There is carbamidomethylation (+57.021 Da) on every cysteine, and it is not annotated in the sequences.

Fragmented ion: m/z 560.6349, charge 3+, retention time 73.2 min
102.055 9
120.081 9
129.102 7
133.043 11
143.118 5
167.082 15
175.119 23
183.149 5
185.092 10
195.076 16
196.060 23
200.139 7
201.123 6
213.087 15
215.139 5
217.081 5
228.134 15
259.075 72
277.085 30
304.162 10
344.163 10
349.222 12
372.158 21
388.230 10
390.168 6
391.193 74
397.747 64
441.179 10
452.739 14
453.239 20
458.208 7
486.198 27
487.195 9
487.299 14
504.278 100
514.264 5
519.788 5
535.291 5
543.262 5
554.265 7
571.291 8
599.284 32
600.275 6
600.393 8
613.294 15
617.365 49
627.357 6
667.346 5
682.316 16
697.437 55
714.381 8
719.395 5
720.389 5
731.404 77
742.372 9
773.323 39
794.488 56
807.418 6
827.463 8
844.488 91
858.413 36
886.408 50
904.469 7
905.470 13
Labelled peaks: 175.119 -> y1 +R | 388.230 -> y4 +AAA | 487.299 -> y5 +V | 697.437 -> y7 +PL | 349.222 -> y7(2+) | 794.488 -> y8 +P | 397.747 -> y8(2+) | 613.294 -> b5 | 773.323 -> b6 +C | 886.408 -> b7 +L | 858.413 -> a7 | 102.055 -> imm(E) | 133.043 -> imm(C(cam))
Potential peptides:
#1 RPETECLPPLVAAAR	99%
Monoisotopic mass: 1678.8825 Da | Backbone bonds with an ion: 7 of 14 | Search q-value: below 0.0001 | Observed mass: 1678.883 Da | Order not shown by the fragments: R1-E5, P9-L10
Likely also present: EM[Oxidation]LNILSER [z=2] - 277.085 -> b2 | 304.162 -> y2 | 390.168 -> b3 | 391.193 -> y3 | 504.278 -> y4 | 617.365 -> y5 | 731.404 -> y6 | 844.488 -> y7

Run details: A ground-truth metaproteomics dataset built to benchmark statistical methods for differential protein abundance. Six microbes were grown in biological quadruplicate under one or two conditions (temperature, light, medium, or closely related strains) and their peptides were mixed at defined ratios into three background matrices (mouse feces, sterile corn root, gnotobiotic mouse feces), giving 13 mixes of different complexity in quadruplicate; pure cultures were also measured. The proteins underwent trypsin digestion. The spectra come from Orbitrap Exploris 480, and fragmentation was by HCD.